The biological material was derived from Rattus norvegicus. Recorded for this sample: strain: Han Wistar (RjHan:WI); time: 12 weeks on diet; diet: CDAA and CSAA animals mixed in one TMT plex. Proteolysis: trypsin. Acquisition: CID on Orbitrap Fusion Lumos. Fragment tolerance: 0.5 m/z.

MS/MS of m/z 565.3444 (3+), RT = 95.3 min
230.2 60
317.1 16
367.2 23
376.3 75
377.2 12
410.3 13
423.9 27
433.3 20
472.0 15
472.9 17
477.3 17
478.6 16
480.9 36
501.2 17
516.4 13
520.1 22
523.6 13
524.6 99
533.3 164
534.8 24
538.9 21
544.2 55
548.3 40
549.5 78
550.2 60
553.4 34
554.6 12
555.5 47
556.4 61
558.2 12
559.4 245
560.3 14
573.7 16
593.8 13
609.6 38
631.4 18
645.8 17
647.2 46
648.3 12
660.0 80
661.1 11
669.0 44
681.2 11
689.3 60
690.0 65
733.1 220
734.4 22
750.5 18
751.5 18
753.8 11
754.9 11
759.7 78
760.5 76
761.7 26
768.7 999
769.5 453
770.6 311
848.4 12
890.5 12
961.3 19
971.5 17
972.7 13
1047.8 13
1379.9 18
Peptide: (+229.16)-SC(+57.02)AVSNLK(+229.16)K(+229.16)
Posterior probability: 0.99
Modifications: a TMT 6/10/11-plex tag on the N-terminus, carbamidomethylation on C2, a TMT 6/10/11-plex tag on K8 and a TMT 6/10/11-plex tag on K9
Mass error: -3.0 ppm
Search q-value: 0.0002
Taxon: Rattus norvegicus
Precursor neutral mass: 1693.011 Da
Ion assignments: y2(2+) = 367.2, y1 = 376.3, y1 13C = 377.2, y3(2+) = 423.9, y4(2+) = 480.9, a3 = 520.1, y5(2+) = 524.6, b3 = 548.3, precursor-H2O(3+) = 559.4, y7(2+) = 609.6, b4 = 647.2, b4 13C = 648.3, b8(2+) = 660.0, y8(2+) = 689.3, b5 = 734.4